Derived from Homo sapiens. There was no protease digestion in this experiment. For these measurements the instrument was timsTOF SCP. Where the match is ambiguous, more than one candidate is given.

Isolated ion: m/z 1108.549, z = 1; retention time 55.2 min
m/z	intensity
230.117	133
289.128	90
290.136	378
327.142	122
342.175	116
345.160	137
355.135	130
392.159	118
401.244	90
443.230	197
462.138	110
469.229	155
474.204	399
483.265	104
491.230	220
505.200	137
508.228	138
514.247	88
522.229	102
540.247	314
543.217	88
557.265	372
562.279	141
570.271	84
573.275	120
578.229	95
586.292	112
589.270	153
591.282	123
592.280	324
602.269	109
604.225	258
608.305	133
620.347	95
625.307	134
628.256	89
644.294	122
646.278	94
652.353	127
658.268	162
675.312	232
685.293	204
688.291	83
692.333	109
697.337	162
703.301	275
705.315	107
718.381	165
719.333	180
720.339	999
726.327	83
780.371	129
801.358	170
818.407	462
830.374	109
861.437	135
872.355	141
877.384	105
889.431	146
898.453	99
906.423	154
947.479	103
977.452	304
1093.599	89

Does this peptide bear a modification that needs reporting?
No, there is none to report.

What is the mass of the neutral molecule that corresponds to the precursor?
It is 1107.542 Da, since (m/z − 1.00728) × 1 gives that value.

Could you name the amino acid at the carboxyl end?
Leucine or isoleucine, i.e. L/I.

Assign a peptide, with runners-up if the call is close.
TQVNNYWAL
Reliability: confident, 99%
Other possibilities: nothing close

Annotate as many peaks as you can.
y6 780.371, b2 230.117, b4 443.230, b5 557.265, b6 720.339, b7 906.423, b8 977.452, b5-NH3 540.247, b6-NH3 703.301, internal QVN 342.175, internal NNY 392.159, internal VNNY 491.230

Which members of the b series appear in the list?
b2, b4, b5, b6, b7 and b8.

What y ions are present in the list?
y6.

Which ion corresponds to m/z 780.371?
The identity of the m/z 780.371 peak is y6: the last 6 residues (NNYWAL), charge 1+.

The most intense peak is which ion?
The m/z 720.339 peak is b6, meaning the first 6 residues (TQVNNY), charge 1+.